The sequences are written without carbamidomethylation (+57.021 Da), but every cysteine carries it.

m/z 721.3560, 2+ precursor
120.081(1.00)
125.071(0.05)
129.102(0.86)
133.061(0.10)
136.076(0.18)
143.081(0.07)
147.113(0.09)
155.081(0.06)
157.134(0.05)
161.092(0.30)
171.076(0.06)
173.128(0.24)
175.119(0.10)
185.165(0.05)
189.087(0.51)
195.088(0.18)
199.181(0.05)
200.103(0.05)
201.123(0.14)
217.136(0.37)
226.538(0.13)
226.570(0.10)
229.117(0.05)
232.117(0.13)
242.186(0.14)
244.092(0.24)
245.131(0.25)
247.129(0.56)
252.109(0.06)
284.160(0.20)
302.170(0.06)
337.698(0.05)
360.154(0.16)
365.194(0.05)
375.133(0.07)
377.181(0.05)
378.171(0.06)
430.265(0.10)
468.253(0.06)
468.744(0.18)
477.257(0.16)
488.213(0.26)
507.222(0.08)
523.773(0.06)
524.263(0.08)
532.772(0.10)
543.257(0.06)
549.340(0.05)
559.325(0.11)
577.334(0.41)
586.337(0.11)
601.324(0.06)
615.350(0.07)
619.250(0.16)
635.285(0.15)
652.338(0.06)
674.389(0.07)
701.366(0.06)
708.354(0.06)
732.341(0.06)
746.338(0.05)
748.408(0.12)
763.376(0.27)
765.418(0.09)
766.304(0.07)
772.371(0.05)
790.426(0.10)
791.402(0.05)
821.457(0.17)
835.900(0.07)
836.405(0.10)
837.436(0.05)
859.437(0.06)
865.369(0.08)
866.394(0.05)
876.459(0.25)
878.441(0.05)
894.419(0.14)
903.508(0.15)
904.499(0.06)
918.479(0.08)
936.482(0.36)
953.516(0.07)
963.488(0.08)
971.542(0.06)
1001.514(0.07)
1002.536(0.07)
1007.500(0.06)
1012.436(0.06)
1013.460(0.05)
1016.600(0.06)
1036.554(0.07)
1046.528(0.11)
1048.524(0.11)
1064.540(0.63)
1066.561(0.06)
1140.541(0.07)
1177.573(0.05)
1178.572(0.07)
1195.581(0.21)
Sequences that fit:
1) TSIKFPFDQMLD (prob. 0.99)
Cleavages seen: 9 of 11
Species: Fervidobacterium pennivorans
Observed mass: 1440.697 Da
Order not fixed by the main ion series: T1-S2, L11-D12
Peaks accounted for: 120.081 -> F immonium | 161.092 -> a2 | 171.076 -> b2-H2O | 173.128 -> int(SI-CO) | 189.087 -> b2 | 201.123 -> int(SI) | 217.136 -> int(ML-CO) | 229.117 -> y2-H2O | 242.186 -> int(IK) | 244.092 -> int(DQ) | 245.131 -> int(ML) | 247.129 -> y2 | 284.160 -> b3-H2O | 302.170 -> b3 | 337.698 -> b6^2 | 360.154 -> y3-H2O | 375.133 -> int(DQM) | 378.171 -> y3 | 430.265 -> b4 | 468.744 -> b8^2 | 488.213 -> y4-H2O | 507.222 -> int(FPFD) | 523.773 -> b9-H2O^2 | 524.263 -> b9-NH3^2 | 532.772 -> b9^2 | 549.340 -> a5 | 559.325 -> b5-H2O | 577.334 -> b5 | 619.250 -> int(PFDQM) | 674.389 -> b6 | 732.341 -> int(PFDQML) | 821.457 -> b7 | 865.369 -> y7 | 918.479 -> b8-H2O | 936.482 -> b8 | 1012.436 -> y8 | 1046.528 -> b9-H2O | 1064.540 -> b9 | 1140.541 -> y9 | 1177.573 -> b10-H2O | 1178.572 -> b10-H2O+i | 1195.581 -> b10

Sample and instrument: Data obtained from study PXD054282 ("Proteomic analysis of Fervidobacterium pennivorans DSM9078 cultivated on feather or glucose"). Source organism: Fervidobacterium pennivorans DSM 9078. Experimental condition: strain: DSM 9078; genome: CP003260. The digest was prepared with trypsin. MS used: Orbitrap Exploris 480.